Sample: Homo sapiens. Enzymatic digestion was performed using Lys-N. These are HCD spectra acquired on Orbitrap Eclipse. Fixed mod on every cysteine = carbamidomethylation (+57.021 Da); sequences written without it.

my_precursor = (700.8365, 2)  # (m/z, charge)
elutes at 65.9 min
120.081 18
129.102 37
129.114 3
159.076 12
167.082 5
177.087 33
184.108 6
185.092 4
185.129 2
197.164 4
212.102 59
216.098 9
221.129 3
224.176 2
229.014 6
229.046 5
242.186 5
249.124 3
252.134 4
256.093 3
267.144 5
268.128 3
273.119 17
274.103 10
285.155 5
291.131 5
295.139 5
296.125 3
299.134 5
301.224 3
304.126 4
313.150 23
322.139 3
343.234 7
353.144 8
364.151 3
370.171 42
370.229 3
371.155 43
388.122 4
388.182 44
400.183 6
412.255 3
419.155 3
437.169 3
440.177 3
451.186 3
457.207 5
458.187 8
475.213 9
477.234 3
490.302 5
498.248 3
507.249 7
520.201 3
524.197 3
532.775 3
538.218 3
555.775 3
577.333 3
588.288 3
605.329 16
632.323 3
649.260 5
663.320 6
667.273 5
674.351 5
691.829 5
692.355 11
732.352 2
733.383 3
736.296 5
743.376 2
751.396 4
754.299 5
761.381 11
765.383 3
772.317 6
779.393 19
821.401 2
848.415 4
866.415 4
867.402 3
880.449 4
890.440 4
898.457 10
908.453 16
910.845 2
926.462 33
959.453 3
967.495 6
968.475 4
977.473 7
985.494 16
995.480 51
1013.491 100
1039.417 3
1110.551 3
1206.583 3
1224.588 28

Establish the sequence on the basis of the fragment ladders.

The precursor at m/z 700.8365 with charge 2+ has a neutral mass of 1399.658 Da.

The y ions, taken from the C-terminus, build up from water plus a proton (19.018):
y2 177.087: +158.069 = a gap that fits A + S, or G + T (order open)
y3 291.131: +114.044 = N
y4 388.182: +97.051 = P
y5 475.213: +87.031 = S
Step from the final y ion to the whole peptide (MH+): 925.45 = residues left unassigned

b series | from N-terminus | start H+ (1.007):
b2 242.186: +241.179 = a gap that fits K + L/I (order open)
b3 343.234: +101.048 = T
b4 490.302: +147.068 = F
b5 605.329: +115.027 = D
b6 692.355: +87.026 = S
b7 779.393: +87.038 = S
b8 926.462: +147.069 = F
b9 1013.491: +87.029 = S
b10 1110.551: +97.060 = P
b11 1224.588: +114.037 = N
From the final b ion to the whole peptide (MH+ minus water): 158.07 = a gap that fits A + S, or G + T (order open)

Partial sequence: {241.179}TFDSSFSPN{158.069}.

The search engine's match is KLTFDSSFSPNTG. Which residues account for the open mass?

241.179: KL, 241.179 by calculation
158.069: TG, 158.069 by calculation
Peptide mass: 1399.662 Da (calculated).

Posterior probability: 99%
Fragment ions: 120.081 = F immonium, 159.076 = y2-H2O, 167.082 = SP-H2O internal, 177.087 = y2, 184.108 = PN-CO internal, 185.092 = SP internal, 212.102 = PN internal, 216.098 = NT internal, 221.129 = TF-CO internal, 224.176 = b2-H2O, 242.186 = b2, 249.124 = TF internal, 273.119 = y3-H2O, 274.103 = y3-NH3, 291.131 = y3, 295.139 = PNT-H2O internal, 299.134 = SPN internal, 313.150 = PNT internal, 322.139 = SSF internal, 343.234 = b3, 364.151 = TFD internal, 370.171 = y4-H2O, 371.155 = y4-NH3, 388.182 = y4, 400.183 = SPNT internal, 437.169 = FDSS internal, 457.207 = y5-H2O, 458.187 = y5-NH3, 475.213 = y5, 477.234 = LTFD internal, 490.302 = b4, 498.248 = b9-H2O++, 507.249 = b9++, 555.775 = b10++, 577.333 = a5, 605.329 = b5, 663.320 = b12++, 674.351 = b6-H2O, 691.829 = precursor-H2O++, 692.355 = b6, 751.396 = a7, 761.381 = b7-H2O, 779.393 = b7, 908.453 = b8-H2O, 926.462 = b8, 985.494 = a9, 995.480 = b9-H2O, 1013.491 = b9, 1110.551 = b10, 1206.583 = b11-H2O, 1224.588 = b11